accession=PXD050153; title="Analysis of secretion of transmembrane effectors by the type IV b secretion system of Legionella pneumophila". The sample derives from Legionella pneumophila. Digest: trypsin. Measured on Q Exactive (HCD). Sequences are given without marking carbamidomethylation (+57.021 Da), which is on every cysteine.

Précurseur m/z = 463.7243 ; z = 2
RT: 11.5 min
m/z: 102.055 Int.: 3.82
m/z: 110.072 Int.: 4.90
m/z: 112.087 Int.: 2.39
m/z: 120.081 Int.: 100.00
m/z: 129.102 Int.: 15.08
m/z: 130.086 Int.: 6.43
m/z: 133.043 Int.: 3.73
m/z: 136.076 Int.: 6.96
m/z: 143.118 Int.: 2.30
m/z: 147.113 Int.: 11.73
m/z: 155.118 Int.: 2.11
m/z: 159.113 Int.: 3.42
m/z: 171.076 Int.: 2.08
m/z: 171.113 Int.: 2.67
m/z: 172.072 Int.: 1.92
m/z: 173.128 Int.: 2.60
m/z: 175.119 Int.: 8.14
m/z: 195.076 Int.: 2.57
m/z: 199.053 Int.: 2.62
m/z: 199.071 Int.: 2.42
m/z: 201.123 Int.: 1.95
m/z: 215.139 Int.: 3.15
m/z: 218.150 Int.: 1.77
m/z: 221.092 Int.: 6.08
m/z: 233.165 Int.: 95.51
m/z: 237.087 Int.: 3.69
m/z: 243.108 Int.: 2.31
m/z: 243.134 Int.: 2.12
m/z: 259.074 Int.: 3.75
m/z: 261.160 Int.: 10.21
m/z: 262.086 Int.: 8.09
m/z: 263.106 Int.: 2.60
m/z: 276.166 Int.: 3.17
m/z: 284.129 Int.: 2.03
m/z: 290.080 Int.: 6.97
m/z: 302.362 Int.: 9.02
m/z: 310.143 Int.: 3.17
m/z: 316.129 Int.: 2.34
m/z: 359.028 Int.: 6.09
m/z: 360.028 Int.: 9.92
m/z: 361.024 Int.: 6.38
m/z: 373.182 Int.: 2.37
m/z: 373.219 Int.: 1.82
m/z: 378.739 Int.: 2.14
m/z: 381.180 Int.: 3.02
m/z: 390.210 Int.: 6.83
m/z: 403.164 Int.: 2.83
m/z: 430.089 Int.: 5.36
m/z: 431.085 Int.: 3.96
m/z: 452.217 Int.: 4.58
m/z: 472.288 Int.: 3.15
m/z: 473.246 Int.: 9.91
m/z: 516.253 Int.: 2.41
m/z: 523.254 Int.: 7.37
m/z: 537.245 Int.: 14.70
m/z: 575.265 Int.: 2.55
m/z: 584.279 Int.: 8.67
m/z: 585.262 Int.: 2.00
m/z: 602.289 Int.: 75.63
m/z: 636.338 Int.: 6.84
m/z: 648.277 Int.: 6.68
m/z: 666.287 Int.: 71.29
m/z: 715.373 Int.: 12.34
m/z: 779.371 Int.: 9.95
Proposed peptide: FIEM(ox)NTR
How sure: firm, 99%
Chemical formula: C39H63N11O13S | Calculated monoisotopic mass: 925.4328 Da | Mass error: +1.4 ppm | Matched intensity: 66% | Backbone bonds with an ion: 4 of 6 | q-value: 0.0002 | From protein: Biotin carboxylase (accC, A0A2S6F5U7) | Residues: 286-292 | Organism: Legionella pneumophila | Observed mass: 925.434 Da | Peptide ends: one end was not made by the enzyme | Stretches of unproven order: E3-N5
Peak annotations: immonium E at 102.06, immonium R-NH3 at 112.09, immonium F at 120.08, y1 at 175.12, int IE-CO at 215.14, a2 at 233.17, int IE at 243.13, b2 at 261.16, int M(ox)N at 262.09, y2 at 276.17, y3-NH3 at 373.18, y6-H2O++ at 381.18, y4-CH4SO at 473.25, y5-CH4SO at 602.29, y5-H2O at 648.28, y5 at 666.29, y6-CH4SO at 715.37, y6 at 779.37